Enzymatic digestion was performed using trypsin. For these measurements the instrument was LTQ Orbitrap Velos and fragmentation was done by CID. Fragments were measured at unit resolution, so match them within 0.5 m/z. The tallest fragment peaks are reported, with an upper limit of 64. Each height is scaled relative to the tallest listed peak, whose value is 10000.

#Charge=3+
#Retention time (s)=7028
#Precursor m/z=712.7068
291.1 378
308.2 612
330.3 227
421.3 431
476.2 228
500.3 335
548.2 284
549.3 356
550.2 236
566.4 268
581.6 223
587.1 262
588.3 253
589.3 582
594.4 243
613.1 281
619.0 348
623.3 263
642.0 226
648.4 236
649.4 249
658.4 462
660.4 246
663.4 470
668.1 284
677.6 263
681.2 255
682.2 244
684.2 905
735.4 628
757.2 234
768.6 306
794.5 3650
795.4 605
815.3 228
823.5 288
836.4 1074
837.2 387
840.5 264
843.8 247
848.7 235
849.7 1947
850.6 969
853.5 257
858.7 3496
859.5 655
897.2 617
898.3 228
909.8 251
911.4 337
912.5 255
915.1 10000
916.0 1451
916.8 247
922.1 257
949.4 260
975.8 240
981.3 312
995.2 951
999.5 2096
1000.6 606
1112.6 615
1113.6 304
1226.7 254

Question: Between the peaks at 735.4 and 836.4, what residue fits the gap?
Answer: The distance between the peaks is 101.0, which fits the residue mass of threonine (T), 101.0.

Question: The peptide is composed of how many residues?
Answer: 18 residues.

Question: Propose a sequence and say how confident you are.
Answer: FC[Carbamidomethyl]LQYGAALIYTSVK[Label:13C(6)15N(2)]EEK[Label:13C(6)15N(2)] 99%

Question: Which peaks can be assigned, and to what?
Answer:
y5	648.4
y6	735.4
y7	836.4
y8	999.5
y9	1112.6
y15(2+)	858.7
y16(2+)	915.1
y17(2+)	995.2
b2	308.2
b3	421.3
b8	911.4
y15-H2O(2+)	849.7
y12(2+) or a5	684.2
y14(2+) or b14(2+)	794.5
y8 M+1	1000.6
y9 M+1	1113.6

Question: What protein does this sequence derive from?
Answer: Cytoplasmic dynein 1 light intermediate chain 2 (DYNC1LI2, O43237), residues 261 to 278.